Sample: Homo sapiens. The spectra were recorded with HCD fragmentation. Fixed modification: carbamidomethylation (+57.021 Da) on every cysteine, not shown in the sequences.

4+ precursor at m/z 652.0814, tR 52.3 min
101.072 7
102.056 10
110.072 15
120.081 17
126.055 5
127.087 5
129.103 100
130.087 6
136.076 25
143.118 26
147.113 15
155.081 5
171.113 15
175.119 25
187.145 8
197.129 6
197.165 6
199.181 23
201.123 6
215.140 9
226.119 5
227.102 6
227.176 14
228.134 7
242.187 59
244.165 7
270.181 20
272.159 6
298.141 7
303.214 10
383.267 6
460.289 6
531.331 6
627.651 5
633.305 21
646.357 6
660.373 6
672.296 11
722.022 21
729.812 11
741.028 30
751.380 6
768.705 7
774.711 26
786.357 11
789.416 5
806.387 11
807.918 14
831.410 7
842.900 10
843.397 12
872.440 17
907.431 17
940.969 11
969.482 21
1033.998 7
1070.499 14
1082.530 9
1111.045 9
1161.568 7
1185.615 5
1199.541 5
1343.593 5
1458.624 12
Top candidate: LGITGPEGHELCRPEAVEAEATLR
Confidence in the match: 0.99
Modifications: only the fixed ones; Formula: C110H181N33O38S; Bond coverage: 16 of 23; Protein match: Dihydropyrimidinase (DPYS, Q14117); Protein's organism: Homo sapiens; Residues whose order the peaks leave open: C12-R13, P14-V17, A19-E20, A21-L23
Annotation: 741.028 (y20+++), 774.711 (y21+++), 143.118 (a2+), 175.119 (y1+), 969.482 (y17++), 722.022 (y19+++), 872.440 (y15++), 171.113 (b2+), 110.072 (imm(H)), 807.918 (y14++), 940.969 (y16++), 102.056 (imm(E)), 1082.530 (y19++), 1111.045 (y20++), 831.410 (y23+++), 1161.568 (y21++), 1033.998 (y18++), 298.141 (internal PEA), 751.380 (y13++), 460.289 (y4+), 272.159 (internal GIT), 660.373 (y6+), 627.651 (y16+++), 1185.615 (y11+), 789.416 (y7+)